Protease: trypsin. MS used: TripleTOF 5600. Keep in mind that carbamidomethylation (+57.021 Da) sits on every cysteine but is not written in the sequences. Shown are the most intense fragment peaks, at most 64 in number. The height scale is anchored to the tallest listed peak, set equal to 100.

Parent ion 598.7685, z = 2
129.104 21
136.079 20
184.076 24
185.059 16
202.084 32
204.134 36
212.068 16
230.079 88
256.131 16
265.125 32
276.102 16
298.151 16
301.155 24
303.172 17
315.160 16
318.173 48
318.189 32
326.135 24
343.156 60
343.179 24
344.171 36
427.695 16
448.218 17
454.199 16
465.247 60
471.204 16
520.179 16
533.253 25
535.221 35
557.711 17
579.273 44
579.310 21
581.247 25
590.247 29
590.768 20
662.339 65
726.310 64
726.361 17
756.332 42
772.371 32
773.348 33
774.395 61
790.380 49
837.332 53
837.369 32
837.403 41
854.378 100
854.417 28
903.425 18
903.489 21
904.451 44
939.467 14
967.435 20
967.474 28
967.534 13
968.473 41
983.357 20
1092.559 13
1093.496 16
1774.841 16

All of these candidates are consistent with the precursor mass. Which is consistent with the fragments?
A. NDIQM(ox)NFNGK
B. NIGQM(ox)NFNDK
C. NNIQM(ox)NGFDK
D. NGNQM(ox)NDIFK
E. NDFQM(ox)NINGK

Candidate A. In terms of matched b and y ions, the counts are 9 for A, 0 for B, 0 for C, 0 for D and 4 for E.

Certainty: high, 99%
Fragment annotation: {"y7": 854.38, "b2": 230.08, "y6": 726.31, "b3": 343.16, "y4": 465.25, "y7-CH4SO": 790.38, "y3": 318.17, "y2": 204.13, "a2": 202.08, "y7-NH3": 837.37, "y8": 967.47, "b3-NH3": 326.14, "y3-NH3": 301.16, "y4-NH3": 448.22, "a3": 315.16, "y7++": 427.70, "b4-NH3": 454.20, "b2-H2O": 212.07}